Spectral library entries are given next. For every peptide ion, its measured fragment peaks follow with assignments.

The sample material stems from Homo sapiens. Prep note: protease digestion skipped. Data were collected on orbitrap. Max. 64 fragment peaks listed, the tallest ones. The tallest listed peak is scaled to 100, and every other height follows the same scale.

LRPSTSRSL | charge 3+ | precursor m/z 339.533
120.0812;19,
129.1026;100,
130.0500;6,
132.1023;62 y1,
136.0761;30,
138.0664;8,
166.0863;7,
194.1289;7,
197.1294;12,
203.1031;8,
226.1558;27,
227.1141;10,
231.0981;9,
233.0507;10,
234.1357;13,
235.1198;60,
243.1341;13,
251.1262;18,
253.1666;52 b2-NH3,
265.1499;8,
270.1930;16 b2,
272.1783;10,
277.1420;6,
281.0999;8,
292.1657;19,
321.0943;7,
321.1304;16,
327.6896;7,
345.2043;21,
349.1833;10,
351.2008;9,
360.2051;22,
374.2045;10 y7++,
389.2181;34,
416.7496;7,
419.7329;7,
426.2832;6 a4,
433.7310;6,
436.2678;10 b4-H2O,
442.7374;7,
452.2551;12 y8++,
454.2763;8 b4,
462.2679;37 y4,
490.2874;9,
498.2823;14,
517.3134;13,
563.3171;16 y5,
582.3405;15,
600.3498;8,
614.3265;12,
650.3508;21 y6,
703.3773;6,
713.3783;20,
719.4070;6,
729.3905;9 y7-H2O,
737.4105;12,
747.3986;23 y7,
813.4882;17,
820.4482;12,
838.5229;12,
855.4772;20,
856.4680;31,
901.5508;45,
926.5725;18
Estimated confidence: very strong, 99%

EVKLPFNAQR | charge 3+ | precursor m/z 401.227
120.0811;100 imm. F,
129.1026;51,
158.0928;8 y1-NH3,
169.0867;4,
173.0925;6,
175.1196;31 y1,
183.1133;13,
185.1654;11,
201.1239;12 a2,
207.1500;4,
213.1602;4,
217.1341;6,
224.1769;4,
235.1087;9,
264.1695;10,
270.1825;4,
271.1440;6,
286.1519;11 y2-NH3,
303.1786;15 y2,
322.6661;7,
339.2043;6 b3-H2O,
344.1829;7,
357.2244;4,
371.1679;4,
374.2157;35 y3,
393.2108;15,
414.2464;8,
418.9960;4,
424.2936;11,
430.2790;5,
434.2774;38,
436.2566;20,
445.7304;6,
452.2879;71 b4-H2O,
453.1985;6,
458.2738;12,
469.7919;8,
470.2964;14 b4,
471.2320;28 y4-NH3,
488.2589;61 y4,
499.2271;10,
502.2739;7,
521.3443;7,
543.2895;15,
549.3411;21 b5-H2O,
555.3340;11,
571.2846;21,
583.3249;8,
589.2958;4,
601.3313;7,
618.3010;21 y5-NH3,
635.3273;11 y5,
644.3273;7,
656.3730;26,
668.4164;4,
670.3525;14,
684.3694;33,
688.3641;80,
696.4106;6 b6-H2O,
715.3527;7 y6-NH3,
732.3798;18 y6,
751.4692;5,
767.3918;8,
801.4288;62
Estimated confidence: very strong, 99%

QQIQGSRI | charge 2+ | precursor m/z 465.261
120.0813;11,
127.0869;4,
129.0663;28,
129.1027;77,
132.1023;7 y1,
136.0625;4,
136.0762;13,
143.1185;5,
146.0929;14,
155.0822;4,
169.0978;5,
173.0925;9,
175.1195;18,
186.1244;7,
195.0771;9,
197.1291;9,
200.1401;5,
201.0879;8,
211.1196;17,
212.1037;14,
223.0723;4,
226.1559;11,
235.1204;7,
239.1148;32 b2-H2O,
240.0989;28 b2-NH3,
242.1511;5 internal QI,
255.1569;17,
257.1254;9 b2,
271.1776;5 y2-NH3,
271.6573;5 y5-H2O++,
281.1980;4,
308.1611;10,
313.1875;4,
315.1779;4,
319.1736;19,
325.1883;4,
352.1984;7 b3-H2O,
353.1823;6 b3-NH3,
371.1678;4,
395.1684;5,
412.1963;4,
429.2231;4 internal QGSR,
430.2054;13,
432.2580;60 y4,
447.2310;23,
447.7447;8,
453.2225;5,
506.2738;14,
525.2793;5,
542.3062;8 y5-H2O,
543.2897;34 y5-NH3,
560.3168;100 y5,
605.3446;4,
673.4016;75 y6,
688.3743;3,
719.3864;5,
723.0480;4,
781.3962;25 b7-NH3,
784.4341;8 y7-NH3,
798.4236;62 b7,
801.4597;10 y7,
829.4540;4,
911.5087;34,
1162.5281;14
Estimated confidence: very strong, 99%

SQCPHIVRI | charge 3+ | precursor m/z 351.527
120.0812;7,
123.0808;11,
125.0598;7,
137.0963;6,
139.0758;7,
149.0965;6,
151.0758;7,
156.0482;10,
181.0611;6,
187.0539;8,
191.1074;6,
207.1248;8,
216.0982;5 b2,
223.1560;7,
235.1199;12,
245.1177;7,
247.0959;7,
249.1471;12,
251.1578;6,
263.1266;35,
271.1443;7,
271.1772;6 y2-NH3,
274.1881;15,
287.1287;7,
287.1648;6,
289.1424;11,
291.1218;16,
293.1017;8,
293.1371;17,
305.1371;26,
315.1234;9,
315.1596;8,
315.1956;9,
329.1752;7,
331.1151;7,
333.1323;38,
333.1688;15,
333.2055;10,
362.7011;4,
387.2724;59 y3,
403.2166;12,
409.2378;8,
421.1662;14,
427.2675;9,
435.2592;3,
449.1611;13,
471.1420;7,
500.3567;62 y4,
524.3315;45,
534.2510;4,
562.2475;4,
575.3997;8,
620.3896;3 y5-NH3,
621.3837;25,
637.4158;100 y5,
660.3958;21,
734.4699;43 y6,
765.4659;10,
777.4198;2,
817.4141;8,
835.4256;32,
837.4775;5 y7,
930.4990;4,
948.5111;17 y8-NH3
Estimated confidence: very strong, 99%